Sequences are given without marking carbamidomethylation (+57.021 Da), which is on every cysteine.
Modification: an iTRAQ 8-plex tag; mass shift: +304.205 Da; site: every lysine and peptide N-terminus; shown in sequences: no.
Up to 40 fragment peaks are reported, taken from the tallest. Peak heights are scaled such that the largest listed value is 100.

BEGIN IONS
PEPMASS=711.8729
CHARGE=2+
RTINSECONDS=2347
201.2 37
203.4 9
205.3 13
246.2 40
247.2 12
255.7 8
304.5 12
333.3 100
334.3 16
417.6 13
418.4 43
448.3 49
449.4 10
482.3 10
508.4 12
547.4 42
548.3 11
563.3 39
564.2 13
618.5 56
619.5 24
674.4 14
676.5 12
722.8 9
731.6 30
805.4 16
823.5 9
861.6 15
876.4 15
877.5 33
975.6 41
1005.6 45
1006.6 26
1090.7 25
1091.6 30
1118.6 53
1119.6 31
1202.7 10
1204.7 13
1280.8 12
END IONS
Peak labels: 246.2 is y2 +AR; 333.3 is y3 +S; 448.3 is y4 +D; 563.3 is y5 +D; 805.4 is y7 +IE; 876.4 is y8 +A; 1005.6 is y9 +E; 418.4 is b1 +L; 547.4 is b2 +E; 618.5 is b3 +A; 731.6 is b4 +I; 975.6 is b6 +ED; 1090.7 is b7 +D; 674.4 is y6-H2O; 449.4 is y4 M+1; 548.3 is b2 M+1; 564.2 is y5 M+1; 619.5 is b3 M+1; 1006.6 is y9 M+1
Proposed peptide: LEAIEDDSAR
Match confidence: confident, 99%
Modifications: only the fixed ones; Formula: C52[13C]7H99N16[15N]O23; Share of listed intensity explained: 63%; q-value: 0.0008; Neutral mass: 1421.731 Da; Residues whose order the peaks leave open: A9-R10

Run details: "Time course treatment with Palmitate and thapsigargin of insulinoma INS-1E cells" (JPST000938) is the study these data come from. Sample source (organism): Rattus rattus. Recorded for this sample: material: INS-1E insulinoma cells; strain: INS-1E. Enzyme used for proteolysis: trypsin. The measurements used LTQ Orbitrap Velos as the mass spectrometer and CID for fragmentation. Low-resolution MS/MS; allow 0.5 m/z on fragment masses.